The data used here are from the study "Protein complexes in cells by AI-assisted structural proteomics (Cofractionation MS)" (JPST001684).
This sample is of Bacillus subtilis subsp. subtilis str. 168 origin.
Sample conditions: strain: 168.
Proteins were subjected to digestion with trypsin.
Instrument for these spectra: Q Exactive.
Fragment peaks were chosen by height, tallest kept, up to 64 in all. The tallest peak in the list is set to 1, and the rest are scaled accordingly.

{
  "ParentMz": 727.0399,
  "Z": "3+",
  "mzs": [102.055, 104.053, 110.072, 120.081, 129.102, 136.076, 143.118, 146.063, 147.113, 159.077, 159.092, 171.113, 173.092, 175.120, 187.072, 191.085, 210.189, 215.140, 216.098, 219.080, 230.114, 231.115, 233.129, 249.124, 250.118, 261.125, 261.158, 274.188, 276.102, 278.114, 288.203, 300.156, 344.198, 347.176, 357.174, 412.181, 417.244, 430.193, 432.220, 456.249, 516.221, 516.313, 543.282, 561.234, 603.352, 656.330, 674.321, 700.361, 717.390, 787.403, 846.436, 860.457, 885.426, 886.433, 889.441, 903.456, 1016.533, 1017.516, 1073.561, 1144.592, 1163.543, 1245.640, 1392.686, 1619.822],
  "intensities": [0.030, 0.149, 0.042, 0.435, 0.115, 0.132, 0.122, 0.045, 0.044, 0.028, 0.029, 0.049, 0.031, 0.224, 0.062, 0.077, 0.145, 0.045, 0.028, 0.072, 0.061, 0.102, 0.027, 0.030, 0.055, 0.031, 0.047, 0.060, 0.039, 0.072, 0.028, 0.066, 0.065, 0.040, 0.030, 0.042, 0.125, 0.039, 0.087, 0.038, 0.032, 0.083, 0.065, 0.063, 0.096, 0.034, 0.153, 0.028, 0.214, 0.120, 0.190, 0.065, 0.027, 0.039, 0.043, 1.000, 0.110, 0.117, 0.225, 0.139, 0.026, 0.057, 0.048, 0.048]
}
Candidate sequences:
#1 MSGVDAIIFTAGIGENSVE(me)VR [0.90]
PTMs: methylation on E19
Elemental formula: C94H155N25O32S
Calculated monoisotopic mass: 2178.0991 Da
Organism: Bacillus subtilis
Residues whose order the peaks leave open: M1-S2, V4-A6
Fragment matches:
- y8, 903.456
- Imm-F, 120.081
- y10, 1073.561
- y1, 175.120
- y6, 717.390
- y7, 846.436
- b7, 674.321
- Imm-M, 104.053
- y11, 1144.592
- y3, 417.244
- internal GI-CO, 143.118
- b8, 787.403
- b10-H2O, 1017.516
- y9, 1016.533
- internal FT-H2O, 231.115
- y5, 603.352
- y4, 516.313
- a2, 191.085
- b2, 219.080
- internal DAI, 300.156
- b6, 561.234
- internal DA, 187.072
- internal TAG, 230.114
- y2, 274.188
- y12, 1245.640
- internal GI, 171.113
- y13, 1392.686
- y8-NH3, 886.433
- internal ENSV, 430.193
- b3, 276.102
- internal TA, 173.092
- Imm-E, 102.055
- internal FT, 249.124
- internal DA-CO, 159.077
- y6-NH3, 700.361
- y8-H2O, 885.426